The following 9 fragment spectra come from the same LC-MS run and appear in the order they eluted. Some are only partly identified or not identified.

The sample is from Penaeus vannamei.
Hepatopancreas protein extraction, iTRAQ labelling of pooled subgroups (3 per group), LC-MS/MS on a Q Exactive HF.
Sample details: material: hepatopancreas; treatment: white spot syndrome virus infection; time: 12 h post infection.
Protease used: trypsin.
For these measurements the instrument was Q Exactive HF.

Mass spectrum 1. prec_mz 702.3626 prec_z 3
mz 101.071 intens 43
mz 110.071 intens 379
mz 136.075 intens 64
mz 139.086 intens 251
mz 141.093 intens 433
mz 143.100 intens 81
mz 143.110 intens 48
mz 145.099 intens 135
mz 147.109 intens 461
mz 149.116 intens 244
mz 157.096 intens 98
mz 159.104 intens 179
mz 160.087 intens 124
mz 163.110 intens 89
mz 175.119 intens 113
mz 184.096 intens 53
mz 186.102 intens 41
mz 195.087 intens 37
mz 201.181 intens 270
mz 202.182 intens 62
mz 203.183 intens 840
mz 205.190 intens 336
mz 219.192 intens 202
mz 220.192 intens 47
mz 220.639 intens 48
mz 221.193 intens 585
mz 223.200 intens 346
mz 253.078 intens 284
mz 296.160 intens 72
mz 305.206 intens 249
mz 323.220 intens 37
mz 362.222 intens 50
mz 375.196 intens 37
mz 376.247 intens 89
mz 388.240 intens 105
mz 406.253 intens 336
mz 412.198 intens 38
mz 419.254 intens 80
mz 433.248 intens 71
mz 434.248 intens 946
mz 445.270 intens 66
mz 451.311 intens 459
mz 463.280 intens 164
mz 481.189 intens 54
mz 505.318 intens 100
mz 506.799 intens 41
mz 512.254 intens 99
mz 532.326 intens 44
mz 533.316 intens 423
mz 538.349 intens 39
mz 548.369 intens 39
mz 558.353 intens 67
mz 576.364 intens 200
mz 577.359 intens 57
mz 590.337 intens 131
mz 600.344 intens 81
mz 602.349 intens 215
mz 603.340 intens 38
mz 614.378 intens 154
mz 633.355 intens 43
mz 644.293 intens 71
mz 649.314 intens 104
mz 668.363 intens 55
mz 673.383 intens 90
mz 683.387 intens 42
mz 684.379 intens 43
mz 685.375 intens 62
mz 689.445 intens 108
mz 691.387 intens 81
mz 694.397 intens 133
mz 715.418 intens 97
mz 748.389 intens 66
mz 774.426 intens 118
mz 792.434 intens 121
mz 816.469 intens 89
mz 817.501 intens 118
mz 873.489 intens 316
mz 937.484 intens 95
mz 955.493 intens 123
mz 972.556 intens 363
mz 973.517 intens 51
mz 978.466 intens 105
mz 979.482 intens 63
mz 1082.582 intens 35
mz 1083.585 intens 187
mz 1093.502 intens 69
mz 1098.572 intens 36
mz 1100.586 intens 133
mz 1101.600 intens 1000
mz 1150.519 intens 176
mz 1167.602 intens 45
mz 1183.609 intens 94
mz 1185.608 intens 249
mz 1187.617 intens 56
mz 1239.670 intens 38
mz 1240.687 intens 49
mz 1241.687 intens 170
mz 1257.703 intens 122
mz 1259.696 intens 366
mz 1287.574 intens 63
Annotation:
- y1 +R, 175.12
- y3 +AE, 375.20
- y4 +H, 512.25
- y5 +H, 649.31
- y6 +V, 748.39
- y8 +TE, 978.47
- y9 +D, 1093.50
- y10 +G, 1150.52
- y11 +H, 1287.57
- y11^2, 644.29
- b1 +(itraq8)-A, 376.25
- b2 +S, 463.28
- b3 +I, 576.36
- b4 +I, 689.45
- b5 +Q, 817.50
- b2-H2O, 445.27
- b3-H2O, 558.35
- a3, 548.37
- Imm-Q, 101.07
- Imm-H, 110.07
Best hit: (itraq8)-ASIIQHGDTEVHHAER with an M+1 precursor 0.90
Elemental formula: C82[13C]7H142N29[15N]O29; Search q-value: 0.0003; Source protein: Putative talin-1-like (C7M84_017127, A0A423SL58); Stretches of unproven order: T9-E10, A14-E15

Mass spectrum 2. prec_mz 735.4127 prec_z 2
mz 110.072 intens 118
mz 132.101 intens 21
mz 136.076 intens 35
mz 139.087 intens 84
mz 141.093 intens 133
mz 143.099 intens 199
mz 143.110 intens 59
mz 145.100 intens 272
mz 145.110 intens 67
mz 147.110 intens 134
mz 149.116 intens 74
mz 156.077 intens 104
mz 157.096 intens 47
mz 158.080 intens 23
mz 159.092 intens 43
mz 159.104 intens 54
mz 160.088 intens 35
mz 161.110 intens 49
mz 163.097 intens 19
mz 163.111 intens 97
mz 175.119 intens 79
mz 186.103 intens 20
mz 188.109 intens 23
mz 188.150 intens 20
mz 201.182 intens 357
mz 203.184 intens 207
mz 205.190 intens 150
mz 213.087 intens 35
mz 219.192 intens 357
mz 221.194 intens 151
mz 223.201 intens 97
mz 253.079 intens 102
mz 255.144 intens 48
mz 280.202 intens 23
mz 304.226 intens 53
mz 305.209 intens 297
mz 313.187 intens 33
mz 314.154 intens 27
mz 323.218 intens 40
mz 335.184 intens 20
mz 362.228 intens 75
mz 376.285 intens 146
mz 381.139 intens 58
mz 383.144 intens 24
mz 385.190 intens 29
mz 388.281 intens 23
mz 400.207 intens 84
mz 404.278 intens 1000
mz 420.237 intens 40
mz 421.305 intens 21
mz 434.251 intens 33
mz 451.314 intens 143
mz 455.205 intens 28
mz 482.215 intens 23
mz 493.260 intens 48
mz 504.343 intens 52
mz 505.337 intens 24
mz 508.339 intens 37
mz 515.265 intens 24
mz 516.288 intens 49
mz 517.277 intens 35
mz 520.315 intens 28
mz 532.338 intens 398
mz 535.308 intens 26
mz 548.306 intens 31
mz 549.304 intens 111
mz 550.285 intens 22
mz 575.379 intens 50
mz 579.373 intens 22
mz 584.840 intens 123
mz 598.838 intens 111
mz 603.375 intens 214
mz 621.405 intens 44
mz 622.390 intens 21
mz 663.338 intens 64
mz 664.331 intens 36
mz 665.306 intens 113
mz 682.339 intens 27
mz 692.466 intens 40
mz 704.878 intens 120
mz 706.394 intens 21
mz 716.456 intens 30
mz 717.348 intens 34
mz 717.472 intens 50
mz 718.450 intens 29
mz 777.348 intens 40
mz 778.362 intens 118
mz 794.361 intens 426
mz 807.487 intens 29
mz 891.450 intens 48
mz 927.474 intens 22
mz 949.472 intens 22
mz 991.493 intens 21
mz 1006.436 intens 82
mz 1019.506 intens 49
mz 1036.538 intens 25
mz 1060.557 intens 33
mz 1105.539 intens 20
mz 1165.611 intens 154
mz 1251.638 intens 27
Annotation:
- y1 +K(itraq8), 451.31
- y2 +Q, 579.37
- y3 +L, 692.47
- y4 +D, 807.49
- y6 +ND, 1036.54
- b1 +(itraq8)-E, 434.25
- b2 +N, 548.31
- b3 +D, 663.34
- b4 +D, 778.36
- b5 +L, 891.45
- b6 +Q, 1019.51
- a2, 520.32
Best hit: (itraq8)-ENDDLQK(itraq8) 0.55

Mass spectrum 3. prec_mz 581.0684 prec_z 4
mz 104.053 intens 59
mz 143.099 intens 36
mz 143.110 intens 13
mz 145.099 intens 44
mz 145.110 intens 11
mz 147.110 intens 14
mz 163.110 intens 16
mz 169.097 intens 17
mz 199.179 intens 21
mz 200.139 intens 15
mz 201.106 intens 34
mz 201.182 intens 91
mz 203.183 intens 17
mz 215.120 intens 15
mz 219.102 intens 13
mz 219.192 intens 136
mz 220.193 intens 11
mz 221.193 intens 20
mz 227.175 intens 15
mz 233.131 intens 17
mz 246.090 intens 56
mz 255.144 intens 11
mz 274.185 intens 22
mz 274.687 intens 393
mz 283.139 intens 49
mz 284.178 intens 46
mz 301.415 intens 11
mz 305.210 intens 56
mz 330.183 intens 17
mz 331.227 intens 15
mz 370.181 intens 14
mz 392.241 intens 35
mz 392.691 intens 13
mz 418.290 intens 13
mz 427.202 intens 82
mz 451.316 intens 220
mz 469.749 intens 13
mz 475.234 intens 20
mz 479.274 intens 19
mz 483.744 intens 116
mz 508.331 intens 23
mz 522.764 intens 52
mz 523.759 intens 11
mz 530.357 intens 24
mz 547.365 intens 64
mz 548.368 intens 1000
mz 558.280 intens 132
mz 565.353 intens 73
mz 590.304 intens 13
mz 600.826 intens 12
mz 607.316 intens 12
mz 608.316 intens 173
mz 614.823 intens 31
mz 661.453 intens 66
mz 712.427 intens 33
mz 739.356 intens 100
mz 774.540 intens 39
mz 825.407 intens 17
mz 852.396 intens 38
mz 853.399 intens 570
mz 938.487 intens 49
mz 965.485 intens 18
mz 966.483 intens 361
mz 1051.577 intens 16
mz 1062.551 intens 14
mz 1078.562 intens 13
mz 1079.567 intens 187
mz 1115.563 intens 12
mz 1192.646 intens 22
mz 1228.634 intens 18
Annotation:
- y1 +K(itraq8), 451.32
- y2 +G, 508.33
- y3 +G, 565.35
- y4 +F, 712.43
- b7^2, 522.76
- b8 +A, 1115.56
- b8^2, 558.28
- b9 +L, 1228.63
- b9^2, 614.82
- b5-H2O^2, 392.69
- a1, 392.24
- tag ion, 305.21
Best hit: (itraq8)-DGHSTLEALPANVFGGK(itraq8) 0.80

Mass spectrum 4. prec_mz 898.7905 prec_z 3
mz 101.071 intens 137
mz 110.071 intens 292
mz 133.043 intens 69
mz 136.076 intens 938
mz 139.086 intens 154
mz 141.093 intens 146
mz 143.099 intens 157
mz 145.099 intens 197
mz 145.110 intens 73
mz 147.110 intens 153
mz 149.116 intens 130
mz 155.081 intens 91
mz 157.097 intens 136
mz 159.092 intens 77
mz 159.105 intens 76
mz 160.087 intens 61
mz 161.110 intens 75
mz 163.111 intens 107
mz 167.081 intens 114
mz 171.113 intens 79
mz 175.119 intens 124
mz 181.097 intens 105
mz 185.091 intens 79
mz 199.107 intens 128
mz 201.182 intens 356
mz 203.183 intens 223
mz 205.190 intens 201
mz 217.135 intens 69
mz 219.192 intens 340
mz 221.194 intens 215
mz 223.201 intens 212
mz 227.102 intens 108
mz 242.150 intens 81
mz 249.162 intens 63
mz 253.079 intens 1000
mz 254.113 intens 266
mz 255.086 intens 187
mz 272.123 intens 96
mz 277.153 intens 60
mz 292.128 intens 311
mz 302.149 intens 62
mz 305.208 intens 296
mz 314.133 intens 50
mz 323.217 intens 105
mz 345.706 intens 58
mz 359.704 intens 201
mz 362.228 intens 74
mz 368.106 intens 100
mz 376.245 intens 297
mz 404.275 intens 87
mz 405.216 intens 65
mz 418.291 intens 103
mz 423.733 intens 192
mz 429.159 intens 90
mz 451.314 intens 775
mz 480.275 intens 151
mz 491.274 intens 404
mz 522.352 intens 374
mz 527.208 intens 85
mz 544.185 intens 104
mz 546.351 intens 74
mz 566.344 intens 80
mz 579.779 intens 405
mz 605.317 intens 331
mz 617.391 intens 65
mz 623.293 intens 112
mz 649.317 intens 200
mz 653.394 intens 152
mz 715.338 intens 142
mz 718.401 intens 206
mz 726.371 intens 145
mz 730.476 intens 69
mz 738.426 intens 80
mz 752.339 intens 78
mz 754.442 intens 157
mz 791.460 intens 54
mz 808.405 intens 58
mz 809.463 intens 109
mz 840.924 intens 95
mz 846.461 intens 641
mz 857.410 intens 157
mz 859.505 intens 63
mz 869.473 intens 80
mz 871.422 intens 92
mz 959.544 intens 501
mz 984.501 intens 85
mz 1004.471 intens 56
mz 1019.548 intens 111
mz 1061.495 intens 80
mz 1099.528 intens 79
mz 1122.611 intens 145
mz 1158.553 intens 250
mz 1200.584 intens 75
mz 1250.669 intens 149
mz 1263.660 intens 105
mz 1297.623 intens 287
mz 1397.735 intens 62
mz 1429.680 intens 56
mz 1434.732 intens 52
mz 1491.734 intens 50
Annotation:
- y1 +K(itraq8), 451.31
- y2 +A, 522.35
- y3 +M, 653.39
- y4 +T, 754.44
- y5 +D, 869.47
- y6 +D, 984.50
- y7 +D, 1099.53
- y8 +T, 1200.58
- y9 +P, 1297.62
- y9^2, 649.32
- b1 +(itraq8)-A, 376.25
- b2 +N(deam), 491.27
- b3 +N, 605.32
- b4 +I, 718.40
- b5 +Q, 846.46
- b6 +I, 959.54
- b7 +Y, 1122.61
- b8 +Q, 1250.67
- b9 +F, 1397.74
- int PTD, 314.13
- int PTDD, 429.16
- int PTDDD, 544.19
- Imm-Q, 101.07
- Imm-Y, 136.08
Best hit: (itraq8)-AN(deam)NIQIYQFPTDDDTMAK(itraq8) 0.95
Elemental formula: C104[13C]14H184N28[15N]2O39S; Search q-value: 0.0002; Source protein: Septin (C7M84_023431, A0A3R7QM24); Stretches of unproven order: none

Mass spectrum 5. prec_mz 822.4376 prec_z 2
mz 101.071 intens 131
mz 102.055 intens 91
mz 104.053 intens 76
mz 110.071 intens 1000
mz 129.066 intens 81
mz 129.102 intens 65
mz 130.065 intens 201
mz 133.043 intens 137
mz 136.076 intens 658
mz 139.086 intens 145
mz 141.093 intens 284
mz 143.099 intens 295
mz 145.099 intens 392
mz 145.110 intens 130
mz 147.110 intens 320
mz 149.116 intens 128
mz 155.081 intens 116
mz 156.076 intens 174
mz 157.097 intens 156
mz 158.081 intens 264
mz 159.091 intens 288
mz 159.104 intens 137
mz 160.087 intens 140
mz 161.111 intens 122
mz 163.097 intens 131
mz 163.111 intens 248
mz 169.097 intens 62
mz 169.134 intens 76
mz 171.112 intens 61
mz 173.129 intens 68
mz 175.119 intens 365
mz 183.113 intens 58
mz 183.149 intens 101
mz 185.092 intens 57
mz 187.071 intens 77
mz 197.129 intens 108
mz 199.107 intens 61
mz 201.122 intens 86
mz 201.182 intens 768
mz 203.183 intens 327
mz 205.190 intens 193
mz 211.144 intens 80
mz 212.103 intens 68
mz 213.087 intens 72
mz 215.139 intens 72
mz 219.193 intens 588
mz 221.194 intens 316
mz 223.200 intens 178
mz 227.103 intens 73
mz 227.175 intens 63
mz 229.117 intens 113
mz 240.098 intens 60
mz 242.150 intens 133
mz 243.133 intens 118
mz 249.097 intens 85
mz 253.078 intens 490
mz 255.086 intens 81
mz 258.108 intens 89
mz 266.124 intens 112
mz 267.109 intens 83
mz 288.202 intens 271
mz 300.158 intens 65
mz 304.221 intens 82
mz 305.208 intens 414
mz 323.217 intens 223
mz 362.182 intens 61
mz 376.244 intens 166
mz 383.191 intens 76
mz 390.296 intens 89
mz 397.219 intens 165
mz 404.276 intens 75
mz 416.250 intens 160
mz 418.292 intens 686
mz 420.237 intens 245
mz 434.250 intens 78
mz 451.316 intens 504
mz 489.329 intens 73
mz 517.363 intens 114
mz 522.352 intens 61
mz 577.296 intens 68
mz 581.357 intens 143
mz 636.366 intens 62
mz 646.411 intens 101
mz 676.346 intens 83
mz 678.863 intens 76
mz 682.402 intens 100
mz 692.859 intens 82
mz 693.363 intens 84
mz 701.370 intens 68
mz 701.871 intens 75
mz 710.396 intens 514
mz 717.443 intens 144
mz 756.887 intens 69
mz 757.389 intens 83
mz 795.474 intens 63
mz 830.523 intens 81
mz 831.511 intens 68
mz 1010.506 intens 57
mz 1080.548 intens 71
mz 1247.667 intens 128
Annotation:
- y3 +HQI, 397.22
- b1 +(itraq8)-L, 418.29
- b2 +V, 517.36
- b3 +E, 646.41
- b4 +A, 717.44
- b5 +L, 830.52
- b8 +C(cam)QE, 1247.67
- b9^2 +H, 692.86
- b10^2 +Q, 756.89
- y2-H2O, 242.15
- y2-NH3, 243.13
- a1, 390.30
- Imm-Q, 101.07
- Imm-E, 102.06
- Imm-H, 110.07
- Imm-C(cam), 133.04
- b9^2+i, 693.36
- b10^2+i, 757.39
Best hit: (itraq8)-LVEALC(cam)QEHQI 0.80

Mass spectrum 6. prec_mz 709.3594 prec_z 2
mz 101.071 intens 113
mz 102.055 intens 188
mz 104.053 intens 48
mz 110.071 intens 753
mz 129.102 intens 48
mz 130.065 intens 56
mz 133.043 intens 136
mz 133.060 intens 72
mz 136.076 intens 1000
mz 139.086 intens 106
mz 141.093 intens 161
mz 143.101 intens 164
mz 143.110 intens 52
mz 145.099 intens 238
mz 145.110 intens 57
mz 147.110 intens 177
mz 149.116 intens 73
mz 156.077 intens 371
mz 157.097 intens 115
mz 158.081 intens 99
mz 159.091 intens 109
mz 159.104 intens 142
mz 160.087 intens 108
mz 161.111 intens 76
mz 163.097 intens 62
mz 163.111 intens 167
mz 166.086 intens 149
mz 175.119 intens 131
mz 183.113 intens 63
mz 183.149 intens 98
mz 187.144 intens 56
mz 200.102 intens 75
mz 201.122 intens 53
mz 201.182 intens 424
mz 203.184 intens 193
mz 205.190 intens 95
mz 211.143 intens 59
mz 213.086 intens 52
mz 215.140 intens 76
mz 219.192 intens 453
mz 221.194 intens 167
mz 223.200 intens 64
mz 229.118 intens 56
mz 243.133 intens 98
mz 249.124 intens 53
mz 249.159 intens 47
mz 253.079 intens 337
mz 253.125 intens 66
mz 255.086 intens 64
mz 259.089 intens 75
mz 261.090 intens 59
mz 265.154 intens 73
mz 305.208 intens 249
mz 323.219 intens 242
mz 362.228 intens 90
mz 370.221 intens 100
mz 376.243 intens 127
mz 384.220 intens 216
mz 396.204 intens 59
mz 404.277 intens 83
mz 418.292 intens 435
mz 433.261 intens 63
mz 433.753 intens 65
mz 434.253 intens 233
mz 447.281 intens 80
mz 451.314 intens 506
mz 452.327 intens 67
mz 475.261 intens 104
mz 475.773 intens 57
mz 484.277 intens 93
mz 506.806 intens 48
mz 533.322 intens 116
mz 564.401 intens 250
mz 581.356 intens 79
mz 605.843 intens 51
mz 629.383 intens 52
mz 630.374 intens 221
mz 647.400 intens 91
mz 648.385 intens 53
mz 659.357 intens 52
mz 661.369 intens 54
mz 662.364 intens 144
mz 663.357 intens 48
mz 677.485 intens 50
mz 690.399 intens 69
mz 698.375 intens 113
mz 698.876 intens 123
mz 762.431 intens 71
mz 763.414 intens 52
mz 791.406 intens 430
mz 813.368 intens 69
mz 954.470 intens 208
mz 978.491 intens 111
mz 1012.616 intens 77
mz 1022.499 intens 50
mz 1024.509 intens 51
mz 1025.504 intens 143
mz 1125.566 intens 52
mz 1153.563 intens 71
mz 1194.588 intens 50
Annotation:
- y1 +F, 166.09
- y2 +V, 265.15
- b1 +(itraq8)-E, 434.25
- b2 +V, 533.32
- b3 +E, 662.36
- b4 +E, 791.41
- b5 +Y, 954.47
- b6 +A, 1025.50
- b7 +Q, 1153.56
- a4, 763.41
- a7, 1125.57
- Imm-Q, 101.07
- Imm-E, 102.06
- Imm-Y, 136.08
Best hit: (itraq8)-EVEEYAQVF 0.95
Elemental formula: C58[13C]7H96N13[15N]O21; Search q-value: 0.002; Stretches of unproven order: none

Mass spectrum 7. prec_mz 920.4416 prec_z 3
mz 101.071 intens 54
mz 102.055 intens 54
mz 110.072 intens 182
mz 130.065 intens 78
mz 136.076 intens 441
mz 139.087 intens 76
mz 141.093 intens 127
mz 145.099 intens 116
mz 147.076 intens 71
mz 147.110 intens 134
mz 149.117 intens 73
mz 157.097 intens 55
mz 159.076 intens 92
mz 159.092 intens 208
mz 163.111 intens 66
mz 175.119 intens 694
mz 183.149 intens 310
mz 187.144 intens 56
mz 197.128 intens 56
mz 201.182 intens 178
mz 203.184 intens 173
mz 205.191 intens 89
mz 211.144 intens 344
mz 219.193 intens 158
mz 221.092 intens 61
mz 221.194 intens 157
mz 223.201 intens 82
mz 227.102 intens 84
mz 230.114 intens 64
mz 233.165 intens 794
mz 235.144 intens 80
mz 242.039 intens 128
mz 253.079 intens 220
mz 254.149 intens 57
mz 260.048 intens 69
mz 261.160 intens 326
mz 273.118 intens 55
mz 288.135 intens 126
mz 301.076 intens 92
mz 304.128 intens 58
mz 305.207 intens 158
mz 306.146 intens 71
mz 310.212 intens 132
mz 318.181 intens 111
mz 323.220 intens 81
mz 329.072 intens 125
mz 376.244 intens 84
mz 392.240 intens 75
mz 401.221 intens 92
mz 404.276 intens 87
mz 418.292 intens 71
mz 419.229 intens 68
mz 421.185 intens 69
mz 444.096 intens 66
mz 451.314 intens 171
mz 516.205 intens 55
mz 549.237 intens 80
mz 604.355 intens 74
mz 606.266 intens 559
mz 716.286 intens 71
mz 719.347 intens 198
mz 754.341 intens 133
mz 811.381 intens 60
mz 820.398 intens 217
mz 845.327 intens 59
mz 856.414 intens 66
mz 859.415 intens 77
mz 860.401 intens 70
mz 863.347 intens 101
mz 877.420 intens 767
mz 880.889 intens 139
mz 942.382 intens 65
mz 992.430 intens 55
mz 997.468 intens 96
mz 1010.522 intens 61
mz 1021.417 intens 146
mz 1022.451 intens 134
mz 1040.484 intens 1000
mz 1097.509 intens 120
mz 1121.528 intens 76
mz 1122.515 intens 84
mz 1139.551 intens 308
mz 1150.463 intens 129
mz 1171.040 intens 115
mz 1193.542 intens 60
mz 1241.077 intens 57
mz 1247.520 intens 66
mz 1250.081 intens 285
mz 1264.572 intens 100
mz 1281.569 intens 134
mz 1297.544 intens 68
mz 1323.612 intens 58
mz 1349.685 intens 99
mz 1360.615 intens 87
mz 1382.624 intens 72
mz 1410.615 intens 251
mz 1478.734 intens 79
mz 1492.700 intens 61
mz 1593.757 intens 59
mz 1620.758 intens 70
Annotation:
- y1 +R, 175.12
- y3 +MD, 421.19
- y5 +GQ, 606.27
- y6 +L, 719.35
- y7 +T, 820.40
- y8 +G, 877.42
- y9 +Y, 1040.48
- y10 +V, 1139.55
- y12 +PL, 1349.69
- y13 +E, 1478.73
- y14 +D, 1593.76
- y17^2 +ERD, 997.47
- y19^2 +AE, 1097.51
- y20^2 +F, 1171.04
- y22^2 +GT, 1250.08
- y23^2 +F, 1323.61
- b2 +LF, 261.16
- b3 +G, 318.18
- b4 +T, 419.23
- b11, 1281.57
- b12 +E, 1410.62
- b13^2 +P, 754.34
- b14 +L, 1620.76
- y2-NH3, 273.12
- y8-H2O, 859.42
- y10-H2O, 1121.53
- y10-NH3, 1122.52
- y22-H2O^2, 1241.08
- b4-H2O, 401.22
- a2, 233.17
- a12, 1382.62
- int GT, 159.08
- int PL-CO, 183.15
- int PL, 211.14
- int YG, 221.09
- int EP, 227.10
- int FGT-H2O, 288.14
- int FGT, 306.15
- int PLV, 310.21
- int ERDD, 516.21
- Imm-Q, 101.07
- Imm-E, 102.06
- Imm-Y, 136.08
Best hit: LFGTFAEERDDEPLVYGTLGQMDR 0.99
Elemental formula: C121H183N31O41S; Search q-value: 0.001; Source protein: Alkylglycerol monooxygenase (C7M84_020201, A0A423UBG1); Stretches of unproven order: A6-E7, E8-D10, G20-Q21, M22-D23

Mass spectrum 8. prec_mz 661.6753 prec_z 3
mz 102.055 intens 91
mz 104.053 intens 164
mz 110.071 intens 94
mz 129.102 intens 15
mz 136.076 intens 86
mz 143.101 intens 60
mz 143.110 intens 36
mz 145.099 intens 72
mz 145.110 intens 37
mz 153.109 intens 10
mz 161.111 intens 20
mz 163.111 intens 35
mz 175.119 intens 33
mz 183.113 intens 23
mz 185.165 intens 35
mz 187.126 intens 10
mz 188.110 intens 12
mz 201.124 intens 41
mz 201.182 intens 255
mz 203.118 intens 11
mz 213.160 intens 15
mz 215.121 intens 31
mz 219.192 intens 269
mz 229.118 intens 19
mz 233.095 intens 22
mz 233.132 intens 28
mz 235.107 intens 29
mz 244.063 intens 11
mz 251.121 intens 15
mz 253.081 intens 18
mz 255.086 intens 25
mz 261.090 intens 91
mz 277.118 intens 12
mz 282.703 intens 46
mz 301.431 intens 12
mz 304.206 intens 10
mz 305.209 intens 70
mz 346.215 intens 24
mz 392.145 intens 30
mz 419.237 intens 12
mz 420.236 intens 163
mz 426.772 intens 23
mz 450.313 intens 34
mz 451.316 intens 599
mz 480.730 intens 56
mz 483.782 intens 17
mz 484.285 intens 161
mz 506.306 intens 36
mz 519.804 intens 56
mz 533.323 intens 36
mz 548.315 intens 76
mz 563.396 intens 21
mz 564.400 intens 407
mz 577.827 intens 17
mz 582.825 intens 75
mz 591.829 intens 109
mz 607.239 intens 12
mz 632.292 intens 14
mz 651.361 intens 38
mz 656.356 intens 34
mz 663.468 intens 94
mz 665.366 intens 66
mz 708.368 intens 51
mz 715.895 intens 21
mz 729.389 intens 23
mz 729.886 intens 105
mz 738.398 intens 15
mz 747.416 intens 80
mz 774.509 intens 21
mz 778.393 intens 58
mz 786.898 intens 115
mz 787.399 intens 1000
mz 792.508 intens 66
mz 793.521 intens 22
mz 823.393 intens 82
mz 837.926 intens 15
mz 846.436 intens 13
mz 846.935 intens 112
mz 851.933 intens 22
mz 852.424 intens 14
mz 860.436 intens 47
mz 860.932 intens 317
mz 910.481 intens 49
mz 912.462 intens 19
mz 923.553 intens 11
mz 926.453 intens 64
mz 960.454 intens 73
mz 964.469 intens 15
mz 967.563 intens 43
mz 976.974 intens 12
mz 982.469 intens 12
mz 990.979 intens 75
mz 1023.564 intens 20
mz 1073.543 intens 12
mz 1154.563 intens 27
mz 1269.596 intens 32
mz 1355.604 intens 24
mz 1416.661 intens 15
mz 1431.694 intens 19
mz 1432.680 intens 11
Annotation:
- y1 +R, 175.12
- y4 +FLA, 506.31
- y6 +SD, 708.37
- y7 +D, 823.39
- y8 +H, 960.45
- y8^2, 480.73
- y9 +I, 1073.54
- b1 +(itraq8)-N(deam), 420.24
- b2 +L, 533.32
- b4 +VD, 747.42
- b5 +Y, 910.48
- b6 +I, 1023.56
- y12-H2O, 1432.68
- b12-H2O^2, 860.44
- b12-NH3^2, 860.93
- Imm-H, 110.07
- Imm-Y, 136.08
Best hit: (itraq8)-N(deam)LVDYIHDSDFLAR 0.99
Elemental formula: C82[13C]7H135N22[15N]O28; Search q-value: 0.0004; Source protein: Mutant C-type lectin (C7M84_015419, A0A423U9P3); Stretches of unproven order: V3-D4, S9-D10, F11-A13

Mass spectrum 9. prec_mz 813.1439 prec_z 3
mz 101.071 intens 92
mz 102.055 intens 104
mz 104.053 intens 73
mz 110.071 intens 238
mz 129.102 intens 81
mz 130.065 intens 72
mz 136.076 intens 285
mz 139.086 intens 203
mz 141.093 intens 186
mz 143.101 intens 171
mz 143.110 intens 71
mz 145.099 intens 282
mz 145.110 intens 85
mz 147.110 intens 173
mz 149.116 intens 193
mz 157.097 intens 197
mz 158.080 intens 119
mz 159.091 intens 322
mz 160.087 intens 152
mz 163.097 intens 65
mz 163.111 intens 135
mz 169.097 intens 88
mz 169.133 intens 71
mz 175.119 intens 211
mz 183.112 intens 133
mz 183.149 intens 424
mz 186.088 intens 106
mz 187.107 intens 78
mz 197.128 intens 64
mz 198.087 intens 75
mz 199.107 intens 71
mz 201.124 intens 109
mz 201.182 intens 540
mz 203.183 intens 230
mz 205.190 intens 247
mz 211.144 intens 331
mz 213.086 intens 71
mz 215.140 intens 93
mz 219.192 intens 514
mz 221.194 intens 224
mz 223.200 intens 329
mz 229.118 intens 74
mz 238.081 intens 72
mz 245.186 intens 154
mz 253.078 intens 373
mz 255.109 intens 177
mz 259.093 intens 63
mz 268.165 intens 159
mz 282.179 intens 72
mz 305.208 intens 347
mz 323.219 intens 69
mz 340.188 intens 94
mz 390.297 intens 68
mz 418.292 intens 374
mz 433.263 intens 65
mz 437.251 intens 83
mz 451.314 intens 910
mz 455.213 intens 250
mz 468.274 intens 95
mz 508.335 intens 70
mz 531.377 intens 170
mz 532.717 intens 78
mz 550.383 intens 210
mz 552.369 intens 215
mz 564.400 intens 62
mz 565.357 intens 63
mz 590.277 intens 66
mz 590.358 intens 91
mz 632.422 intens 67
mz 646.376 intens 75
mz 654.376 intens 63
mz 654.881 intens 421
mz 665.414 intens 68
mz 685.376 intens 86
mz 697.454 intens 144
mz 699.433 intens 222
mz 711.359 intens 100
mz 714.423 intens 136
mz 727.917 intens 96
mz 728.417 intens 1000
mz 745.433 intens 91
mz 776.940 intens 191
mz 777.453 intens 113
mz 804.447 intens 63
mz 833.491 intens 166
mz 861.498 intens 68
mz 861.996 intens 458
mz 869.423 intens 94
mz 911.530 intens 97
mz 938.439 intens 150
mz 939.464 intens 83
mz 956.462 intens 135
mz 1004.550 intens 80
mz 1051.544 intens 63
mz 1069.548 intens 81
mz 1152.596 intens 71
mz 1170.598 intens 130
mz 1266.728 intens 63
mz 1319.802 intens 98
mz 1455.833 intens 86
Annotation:
- y2 +LL, 245.19
- b5^2, 590.36
- b6^2 +E, 654.88
- b7 +F, 1455.83
- b7^2, 728.42
- b8^2 +P, 776.94
- b9^2 +I, 833.49
- b10^2 +G, 862.00
- b11^2 +V, 911.53
- b6-NH3^2, 646.38
- Imm-Q, 101.07
- Imm-E, 102.06
Best hit: (itraq8)-K(itraq8)LEAEEFPIGVGQSVLL 0.99
Elemental formula: C98[13C]14H185N25[15N]2O32; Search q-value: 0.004; Source protein: Leucine-rich PPR motif-containing protein, mitochondrial (C7M84_015486, A0A423SQJ1); Stretches of unproven order: K1-E5, G12-V15